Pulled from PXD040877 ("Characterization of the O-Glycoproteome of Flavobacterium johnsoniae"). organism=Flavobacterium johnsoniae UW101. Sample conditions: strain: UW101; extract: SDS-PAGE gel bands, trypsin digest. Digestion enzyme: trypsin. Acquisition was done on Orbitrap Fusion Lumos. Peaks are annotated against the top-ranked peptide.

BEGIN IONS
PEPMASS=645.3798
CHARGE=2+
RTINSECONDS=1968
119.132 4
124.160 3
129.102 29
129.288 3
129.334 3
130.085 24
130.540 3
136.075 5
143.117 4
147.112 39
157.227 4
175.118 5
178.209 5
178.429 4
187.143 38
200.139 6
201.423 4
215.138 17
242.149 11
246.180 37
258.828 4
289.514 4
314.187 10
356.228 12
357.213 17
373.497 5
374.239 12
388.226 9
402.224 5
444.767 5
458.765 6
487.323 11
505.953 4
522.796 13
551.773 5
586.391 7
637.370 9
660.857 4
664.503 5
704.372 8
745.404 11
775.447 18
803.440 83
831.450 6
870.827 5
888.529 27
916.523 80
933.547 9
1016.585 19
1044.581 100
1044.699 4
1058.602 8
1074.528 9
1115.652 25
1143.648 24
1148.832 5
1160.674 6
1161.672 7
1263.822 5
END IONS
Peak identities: 1044.581 = b9; 803.440 = b7; 916.523 = b8; 147.112 = y1; 187.143 = a2; 246.180 = y2; 129.102 = y1-H2O; 888.529 = a8; 1115.652 = a10; 130.085 = y1-NH3; 1143.648 = b10; 1016.585 = a9; 775.447 = a7; 215.138 = b2; 357.213 = y3-NH3; 522.796 = b9++; 374.239 = y3; 356.228 = y3-H2O; 487.323 = y4; 242.149 = int. IQ; 1058.602 = y9-NH3; 704.372 = b6; 586.391 = y5; 458.765 = b8++; 402.224 = b7++
Interpretation: TLGREFVIQVK, 99%
Modifications: none
Formula: C59H100N16O16
Monoisotopic mass: 1288.7503 Da
Mass error: -4.1 ppm
Intensity explained: 78%
From protein: Aspartate--tRNA ligase (aspS, A5FKJ2)
Species: Flavobacterium johnsoniae
Stretches of unproven order: T1-L2, G3-F6